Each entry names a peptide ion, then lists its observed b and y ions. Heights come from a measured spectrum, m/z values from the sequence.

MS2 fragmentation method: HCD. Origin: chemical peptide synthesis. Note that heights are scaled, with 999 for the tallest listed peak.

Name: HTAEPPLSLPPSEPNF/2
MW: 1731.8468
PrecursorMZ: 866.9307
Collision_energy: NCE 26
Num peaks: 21
239.1139 11 b2
280.1292 37 y2
310.1510 5 b3
377.1819 340 y3
439.1936 97 b4
506.2245 11 y4
536.2463 11 b5
690.3093 47 y6
727.3698 3 b14++
746.3832 46 b7
787.3621 999 y7
833.4152 66 b8
900.4462 52 y8
946.4993 669 b9
987.4782 13 y9
1043.5520 38 b10
1140.6047 4 b11
1197.6150 4 y11
1227.6368 20 b12
1294.6677 67 y12
1356.6794 284 b13

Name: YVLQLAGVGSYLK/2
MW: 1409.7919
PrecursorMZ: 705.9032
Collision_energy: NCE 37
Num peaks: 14
147.1128 349 y1
260.1969 291 y2
263.1390 999 b2
376.2231 135 b3
423.2602 198 y3
504.2816 121 b4
510.2922 161 y4
567.3137 535 y5
666.3821 167 y6
723.4036 601 y7
794.4407 741 y8
907.5247 436 y9
1035.5834 140 y10
1148.6674 186 y11

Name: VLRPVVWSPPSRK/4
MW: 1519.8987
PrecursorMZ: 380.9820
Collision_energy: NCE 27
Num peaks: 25
147.1128 159 y1
213.1598 42 b2
233.6604 25 b4++
244.1530 34 y4++
283.1947 33 b5++
292.6794 909 y5++
332.7289 33 b6++
336.1954 192 y6++
369.2609 94 b3
390.2459 88 y3
425.7685 31 b7++
429.2350 70 y7++
436.9227 51 y11+++
466.3136 113 b4
469.2845 83 b8++
474.6174 102 y12+++
478.7693 18 y8++
487.2987 948 y4
565.3820 833 b5
584.3515 999 y5
664.4504 215 b6
671.3835 392 y6
711.4224 42 y12++
850.5298 39 b7
857.4628 58 y7

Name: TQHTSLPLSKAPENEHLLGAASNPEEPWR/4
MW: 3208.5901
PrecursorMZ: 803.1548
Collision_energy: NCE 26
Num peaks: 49
175.1190 27 y1
230.1135 211 b2
367.1725 191 b3
383.1981 33 b7++
407.1981 564 y6++
458.2510 257 y3
464.2196 41 y7++
468.2201 33 b4
483.2562 31 b9++
547.3036 78 b10++
555.2521 26 b5
582.8222 349 b11++
587.2936 168 y4
590.9638 452 b16+++
628.6585 370 b17+++
666.3532 297 b18+++
668.3362 257 b6
685.3604 268 b19+++
709.0394 268 b20+++
716.3362 82 y5
732.7184 359 b21+++
761.7291 136 b22+++
788.8970 39 y14++
799.7434 103 b23+++
813.3890 999 y6
817.4127 148 b15++
875.1085 27 b25+++
878.4730 103 b8
885.9421 114 b16++
927.4319 233 y7
942.4841 100 b17++
948.4822 198 y26+++
965.5051 73 b9
994.1686 332 y27+++
1014.4639 470 y8
1023.4874 492 y18++
1027.5369 29 b19++
1059.0060 203 y19++
1063.0554 90 b20++
1085.5011 239 y9
1098.5740 76 b21++
1142.0901 80 b22++
1156.5382 99 y10
1166.5695 37 y21++
1199.1115 210 b23++
1213.5596 483 y11
1326.6437 288 y12
1371.6959 30 y25++
1439.7278 81 y13

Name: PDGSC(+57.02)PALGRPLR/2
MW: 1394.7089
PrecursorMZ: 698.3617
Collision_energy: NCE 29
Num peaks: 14
175.1190 97 y1
213.0870 27 b2
270.1085 28 b3
288.2030 15 y2
357.1405 17 b4
385.2558 51 y3
440.2798 21 y8++
517.1711 17 b5
520.2951 17 y9++
563.8111 8 y10++
592.3218 999 y11++
649.8353 58 y12++
1011.4677 19 b10
1221.6045 24 b12

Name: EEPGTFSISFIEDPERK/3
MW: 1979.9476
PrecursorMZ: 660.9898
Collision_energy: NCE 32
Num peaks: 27
147.1128 35 y1
259.0925 234 b2
265.1583 260 y4++
303.2139 94 y2
322.6718 64 y5++
387.1931 59 y6++
432.2565 25 y3
443.7351 98 y7++
517.2693 64 y8++
529.3093 999 y4
560.7853 133 y9++
617.3273 50 y10++
644.3362 313 y5
660.8433 199 y11++
734.3776 173 y12++
773.3788 520 y6
784.9014 121 y13++
813.4121 240 y14++
861.3989 6 b8
861.9385 436 y15++
886.4629 248 y7
1033.5312 150 y8
1120.5634 335 y9
1233.6473 64 y10
1320.6794 80 y11
1467.7478 21 y12
1625.8170 8 y14

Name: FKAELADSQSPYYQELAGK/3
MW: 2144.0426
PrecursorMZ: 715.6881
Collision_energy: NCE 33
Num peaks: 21
147.1128 372 y1
204.1343 380 y2
275.1714 236 y3
276.1707 236 b2
388.2029 96 b7++
388.2554 231 y4
476.2504 71 b4
517.2980 255 y5
534.7717 764 y9++
589.3344 111 b5
645.3566 247 y6
660.3715 212 b6
775.3985 263 b7
808.4199 848 y7
862.4305 109 b8
971.4651 376 b17++
971.4833 376 y8
990.4891 214 b9
1068.5360 999 y9
1077.5211 91 b10
1155.5681 229 y10

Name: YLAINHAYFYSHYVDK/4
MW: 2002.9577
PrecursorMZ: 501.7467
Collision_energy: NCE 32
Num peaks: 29
147.1128 651 y1
181.1077 66 y3++
262.1397 744 y2
277.1547 577 b2
331.1689 450 y5++
348.1918 63 b3
361.2082 395 y3
374.6848 211 y6++
456.2165 160 y7++
477.2227 211 y11+++
515.2370 505 y12+++
524.2715 699 y4
529.7507 233 y8++
552.9317 281 y13+++
576.6107 999 y14+++
611.2824 241 y9++
614.3054 103 y15+++
646.8010 231 y10++
661.3304 550 y5
715.3304 582 y11++
748.3624 900 y6
772.3519 450 y12++
828.8939 207 y13++
864.4125 200 y14++
911.4258 485 y7
1058.4941 258 y8
1221.5575 289 y9
1292.5946 262 y10
1429.6536 44 y11

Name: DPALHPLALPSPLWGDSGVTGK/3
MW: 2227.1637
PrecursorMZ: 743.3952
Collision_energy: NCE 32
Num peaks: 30
147.1128 258 y1
204.1343 120 y2
213.0870 142 b2
284.1241 82 b3
305.1819 184 y3
316.1635 47 b6++
408.2242 104 b8++
453.7194 71 y9++
461.2718 52 y5
464.7662 113 b9++
513.2925 46 b10++
534.2671 284 b5
548.3038 271 y6
556.8086 39 b11++
558.7878 512 y11++
602.3038 56 y12++
605.3350 44 b12++
650.8303 156 y13++
663.3308 135 y7
707.3723 46 y14++
720.3522 664 y8
744.4039 999 b7
815.4410 290 b8
906.4316 730 y9
928.5251 646 b9
1019.5156 125 y10
1112.6099 192 b11
1116.5684 230 y11
1203.6005 83 y12
1322.7467 125 b13

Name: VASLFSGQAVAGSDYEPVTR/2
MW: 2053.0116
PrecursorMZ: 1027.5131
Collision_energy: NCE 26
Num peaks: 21
258.1448 118 b3
276.1666 135 y2
371.2289 94 b4
472.2878 593 y4
518.2973 104 b5
601.3304 81 y5
764.3937 85 y6
790.4094 80 b8
861.4465 287 b9
879.4207 88 y7
960.5149 102 b10
966.4527 141 y8
1023.4742 690 y9
1031.5520 67 b11
1094.5112 999 y10
1193.5797 486 y11
1264.6168 422 y12
1392.6754 102 y13
1449.6969 394 y14
1536.7289 389 y15
1683.7972 147 y16